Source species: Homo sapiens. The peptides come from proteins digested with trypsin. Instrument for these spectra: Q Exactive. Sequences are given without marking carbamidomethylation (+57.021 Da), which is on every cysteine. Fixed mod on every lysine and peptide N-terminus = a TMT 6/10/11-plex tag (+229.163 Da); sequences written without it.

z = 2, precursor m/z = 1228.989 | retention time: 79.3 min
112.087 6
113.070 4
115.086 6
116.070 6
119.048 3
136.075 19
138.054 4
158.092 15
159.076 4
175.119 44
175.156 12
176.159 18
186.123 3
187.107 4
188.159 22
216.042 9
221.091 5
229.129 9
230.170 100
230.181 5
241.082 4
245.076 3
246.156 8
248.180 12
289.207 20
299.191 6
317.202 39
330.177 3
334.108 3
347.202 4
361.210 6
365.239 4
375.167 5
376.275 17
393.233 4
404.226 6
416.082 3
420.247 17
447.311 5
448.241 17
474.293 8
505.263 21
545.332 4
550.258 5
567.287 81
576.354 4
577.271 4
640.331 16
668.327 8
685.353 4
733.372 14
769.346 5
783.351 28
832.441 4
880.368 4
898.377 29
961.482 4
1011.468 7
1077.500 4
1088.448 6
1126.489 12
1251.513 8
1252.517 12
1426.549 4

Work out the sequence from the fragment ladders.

The 2+ precursor at m/z 1228.989 corresponds to a neutral mass of 2455.963 Da.

We read the y series from the C-terminus, starting from water plus a proton (19.018):
y1 175.119: +156.101 = R
y2 246.156: +71.037 = A
y3 347.202: +101.046 = T
y4 404.226: +57.024 = G
y5 567.287: +163.061 = Y
y7 769.346: +202.059 = perhaps A + M, or D + S (order unknown)
y 1088.448: +319.102 = unidentified residues
MH+ minus the last y ion: 1368.52 = unidentified residues

b ladder (N-terminus first), start = proton (1.007):
b1 317.202: +316.195 = S with the terminal +229.16
b2 448.241: +131.039 = M
b3 505.263: +57.022 = G
b4 668.327: +163.064 = Y
b5 783.351: +115.024 = D
b6 898.377: +115.026 = D
b7 1011.468: +113.091 = L/I
b8 1126.489: +115.021 = D
b 1426.549: +300.060 = unidentified residues

b 1126.489 plus y 1088.448 differs from the neutral mass plus two protons by 243.04 = Y(+79.97)
b 1426.549 plus y 1088.448 differs from the neutral mass plus two protons by 57.02 = G
b 1426.549 plus y 769.346 differs from the neutral mass plus two protons by 262.08 = perhaps D + F, or M + M (order unknown)

These singly charged ions give only part of the sequence: SMGYDDLDY[+79.9663]G{262.08}{202.059}YGTAR. L stands for leucine or isoleucine, which have the same mass.

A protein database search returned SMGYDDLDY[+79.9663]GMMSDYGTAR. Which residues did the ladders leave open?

262.08 Da is MM, whose residues add up to 262.081.
202.059 Da is SD, whose residues add up to 202.059.
Its calculated mass is 2455.957 Da, and the precursor gives 2455.963.

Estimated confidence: 99%
Fragment annotation:
| m/z | ion |
|---|---|
| 230.170 | cleaved tag |
| 567.287 | y5 |
| 175.119 | y1 |
| 317.202 | b1 |
| 898.377 | b6 |
| 783.351 | b5 |
| 505.263 | b3 |
| 289.207 | a1 |
| 136.075 | imm Y |
| 420.247 | a2 |
| 448.241 | b2 |
| 640.331 | a4 |
| 158.092 | y1-17 |
| 1126.489 | b8 |
| 229.129 | y2-17 |
| 216.042 | imm Y(ph) |
| 246.156 | y2 |
| 668.327 | b4 |
| 1011.468 | b7 |
| 1088.448 | y10 |
| 404.226 | y4 |
| 112.087 | imm R-17 |
| 221.091 | internal-GY |
| 550.258 | y5-17 |
| 769.346 | y7 |
| 347.202 | y3 |
| 159.076 | internal-GT |
| 880.368 | b6-18 |
| 1426.549 | b10 |
| 330.177 | y3-17 |
| 334.108 | internal-MSD |
| 416.082 | internal-DY[+79.9663]G |